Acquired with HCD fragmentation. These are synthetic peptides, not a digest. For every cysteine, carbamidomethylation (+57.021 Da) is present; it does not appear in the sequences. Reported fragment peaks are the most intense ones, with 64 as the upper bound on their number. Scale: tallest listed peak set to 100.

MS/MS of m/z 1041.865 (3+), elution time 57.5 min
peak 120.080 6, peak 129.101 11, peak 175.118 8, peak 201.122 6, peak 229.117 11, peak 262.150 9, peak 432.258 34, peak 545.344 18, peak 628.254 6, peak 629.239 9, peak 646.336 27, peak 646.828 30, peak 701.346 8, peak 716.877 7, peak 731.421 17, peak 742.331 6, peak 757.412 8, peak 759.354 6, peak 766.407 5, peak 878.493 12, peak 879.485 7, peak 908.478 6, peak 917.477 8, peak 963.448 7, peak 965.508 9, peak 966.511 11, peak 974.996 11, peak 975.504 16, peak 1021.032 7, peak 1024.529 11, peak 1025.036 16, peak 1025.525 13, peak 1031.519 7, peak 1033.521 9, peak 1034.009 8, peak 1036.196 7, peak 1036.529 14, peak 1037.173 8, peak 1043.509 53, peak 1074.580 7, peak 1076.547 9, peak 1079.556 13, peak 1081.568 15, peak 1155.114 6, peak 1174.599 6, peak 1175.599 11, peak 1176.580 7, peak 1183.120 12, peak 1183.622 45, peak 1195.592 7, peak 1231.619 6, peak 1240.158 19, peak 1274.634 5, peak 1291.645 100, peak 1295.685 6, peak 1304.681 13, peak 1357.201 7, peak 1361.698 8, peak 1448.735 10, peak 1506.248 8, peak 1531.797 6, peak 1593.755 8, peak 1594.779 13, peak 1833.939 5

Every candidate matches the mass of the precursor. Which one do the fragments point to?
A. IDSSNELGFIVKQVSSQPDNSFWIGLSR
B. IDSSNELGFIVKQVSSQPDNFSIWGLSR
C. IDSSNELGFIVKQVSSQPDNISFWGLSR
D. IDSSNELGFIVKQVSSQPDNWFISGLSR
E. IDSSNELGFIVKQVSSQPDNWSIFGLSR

The peptide is IDSSNELGFIVKQVSSQPDNSFWIGLSR (A).

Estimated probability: 99%
Identified fragments: immonium F 120.08; y1 175.12; a2 201.12; b2 229.12; y2 262.15; y4 432.26; y5 545.34; b6-H2O 628.25; b6-NH3 629.24; y11++ 646.34; y12-H2O++ 701.35; y6 731.42; b7-NH3 742.33; b14-NH3++ 757.41; b7 759.35; y7 878.49; b17-NH3++ 908.48; b9 963.45; y8 965.51; y17++ 975.00; y17++ M+1 975.50; y18++ 1024.53; y18++ M+1 1025.04; precursor-NH3+++ 1036.20; precursor-NH3+++ M+1 1036.53; b10 1076.55; y9 1079.56; y21-NH3++ 1174.60; b11 1175.60; y10-H2O 1176.58; y21++ 1183.12; y11-NH3 1274.63; y11 1291.65; y23-NH3++ 1295.69; y14 1593.76